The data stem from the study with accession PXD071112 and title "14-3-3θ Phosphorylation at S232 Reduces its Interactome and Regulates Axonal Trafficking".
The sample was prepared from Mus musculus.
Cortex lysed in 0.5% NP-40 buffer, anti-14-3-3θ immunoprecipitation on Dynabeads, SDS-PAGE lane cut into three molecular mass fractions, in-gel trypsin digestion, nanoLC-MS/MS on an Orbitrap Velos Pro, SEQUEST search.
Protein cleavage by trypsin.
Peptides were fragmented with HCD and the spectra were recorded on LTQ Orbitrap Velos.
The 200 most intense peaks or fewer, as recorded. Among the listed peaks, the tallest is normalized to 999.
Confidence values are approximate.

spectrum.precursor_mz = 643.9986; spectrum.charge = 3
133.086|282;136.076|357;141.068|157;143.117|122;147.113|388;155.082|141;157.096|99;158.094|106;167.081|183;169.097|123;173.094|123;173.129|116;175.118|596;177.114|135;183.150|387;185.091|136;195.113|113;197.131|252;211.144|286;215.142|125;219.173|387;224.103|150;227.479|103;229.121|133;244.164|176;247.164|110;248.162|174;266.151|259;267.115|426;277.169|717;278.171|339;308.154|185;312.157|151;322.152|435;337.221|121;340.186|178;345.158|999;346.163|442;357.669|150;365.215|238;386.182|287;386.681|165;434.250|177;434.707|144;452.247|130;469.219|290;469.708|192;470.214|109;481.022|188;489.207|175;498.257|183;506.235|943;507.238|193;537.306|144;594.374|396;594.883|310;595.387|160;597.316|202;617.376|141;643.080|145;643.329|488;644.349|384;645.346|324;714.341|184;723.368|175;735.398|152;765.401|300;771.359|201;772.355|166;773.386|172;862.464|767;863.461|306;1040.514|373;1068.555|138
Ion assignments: 147.113 -> y1 | 248.162 -> y2 | 498.257 -> y4 | 597.316 -> y5 | 765.401 -> y7 | 862.464 -> y8 | 506.235 -> b4 | 322.152 -> b5++ | 714.341 -> b6 | 357.669 -> b6++ | 771.359 -> b7 | 386.182 -> b7++ | 434.707 -> b8++ | 489.207 -> b4-NH3 | 469.219 -> b9-H2O++ | 469.708 -> b9-NH3++ | 266.151 -> internal PPA | 452.247 -> internal PPAVS | 136.076 -> Y immonium | 386.681 -> b7++ M+1 | 470.214 -> b9-NH3++ M+1 | 507.238 -> b4 M+1 | 863.461 -> y8 M+1
First choice: RFSDHAGPSIPPAVSYTK (confidence 99%)
Modified residues: none | Chemical formula: C87H132N24O26 | Mass error: -0.3 ppm | Share of listed intensity explained: 35% | Backbone bonds with an ion: 11 of 17 | Source protein: Serine/threonine-protein kinase MARK1 (Mark1, Q8VHJ5) | Order taken from the database: R1-D4, S9-I10, P12-A13, S15-Y16